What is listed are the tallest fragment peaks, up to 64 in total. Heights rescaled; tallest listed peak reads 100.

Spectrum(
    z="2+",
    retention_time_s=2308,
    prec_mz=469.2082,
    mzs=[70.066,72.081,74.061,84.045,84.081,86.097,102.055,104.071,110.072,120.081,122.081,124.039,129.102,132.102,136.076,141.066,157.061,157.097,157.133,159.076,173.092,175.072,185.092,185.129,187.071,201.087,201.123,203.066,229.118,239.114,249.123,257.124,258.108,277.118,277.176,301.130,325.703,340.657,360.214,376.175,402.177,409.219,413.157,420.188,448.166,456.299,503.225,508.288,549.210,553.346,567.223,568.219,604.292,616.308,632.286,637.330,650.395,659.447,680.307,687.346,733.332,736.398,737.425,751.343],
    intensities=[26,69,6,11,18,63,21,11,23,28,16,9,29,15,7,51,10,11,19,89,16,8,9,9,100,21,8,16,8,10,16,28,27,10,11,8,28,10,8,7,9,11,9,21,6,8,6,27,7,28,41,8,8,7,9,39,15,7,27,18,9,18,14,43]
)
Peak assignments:
74.06: T immonium
84.05: E-H2O immonium
86.10: L/I immonium
102.06: y1-H2O
110.07: H immonium
136.08: Y immonium
157.13: int. AL-CO
159.08: a2
173.09: int. EA-CO
185.13: int. AL
187.07: b2
201.09: int. EA
239.11: y2-H2O
257.12: y2
258.11: b3
301.13: int. YH
340.66: y5 2+
376.18: y6 2+
402.18: y3-H2O
420.19: y3
448.17: int. M(+15.99)YH
503.23: y4-CH4SO
549.21: y4-H2O
567.22: y4
616.31: y5-CH4SO
680.31: y5
687.35: y6-CH4SO
733.33: y6-H2O
751.34: y6
First choice: GEALM(+15.99)YHT
ID confidence: almost certain
Lower-ranked matches: n/a
Modifications: oxidation on M5
Precursor error: +0.8 ppm
Intensity explained: 52%
Cleavages seen: 5 of 7
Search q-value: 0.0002
Source protein: Cyclic AMP-responsive element-binding protein 3-like protein 2 (CREB3L2, Q70SY1)
Location: 27-34
Observed mass: 936.402 Da
Order not shown by the fragments: G1-E2, H7-T8

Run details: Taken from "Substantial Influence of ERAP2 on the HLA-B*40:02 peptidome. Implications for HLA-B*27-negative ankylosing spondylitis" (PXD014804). The sample material stems from Homo sapiens. Sample conditions: strain: HMy2.C1R transfected with HLA-B*40:02; material: B lymphoblastoid cells; extract: HLA class I-bound peptides (W6/32 immunoaffinity, acid elution). No protease digestion was performed before the peptides were measured. Recorded with HCD fragmentation (instrument: Q Exactive).